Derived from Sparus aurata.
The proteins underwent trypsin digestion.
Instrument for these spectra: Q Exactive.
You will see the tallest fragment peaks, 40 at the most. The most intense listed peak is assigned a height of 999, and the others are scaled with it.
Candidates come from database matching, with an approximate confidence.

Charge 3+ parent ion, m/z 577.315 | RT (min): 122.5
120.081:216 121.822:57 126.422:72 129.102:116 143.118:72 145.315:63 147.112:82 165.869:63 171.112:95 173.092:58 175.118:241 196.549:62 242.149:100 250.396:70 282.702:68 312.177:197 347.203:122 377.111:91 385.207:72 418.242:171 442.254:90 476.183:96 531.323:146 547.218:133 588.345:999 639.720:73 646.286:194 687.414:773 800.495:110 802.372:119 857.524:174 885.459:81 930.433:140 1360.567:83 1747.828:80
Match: TC(+57.02)DVAVVGAGIVGLATAR
Conf.: 99%
Modified residues: carbamidomethylation on C2
Theoretical neutral mass: 1728.9193 Da
Matched intensity: 73%
Cleavages seen: 13 of 17
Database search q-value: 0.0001
Order taken from the database: T1-D3, V7-G8, T16-A17
Annotation: 588.345 = y6, 687.414 = y7, 175.118 = y1, 646.286 = b6, 857.524 = y9, 418.242 = y4, 531.323 = y5, 930.433 = b10, 547.218 = b5, 347.203 = y3, 802.372 = b8, 800.495 = y8, 242.149 = int(AGI), 476.183 = b4, 171.112 = int(VA), 377.111 = b3, 143.118 = int(VA-CO), 385.207 = int(DVAV), 173.092 = int(AT)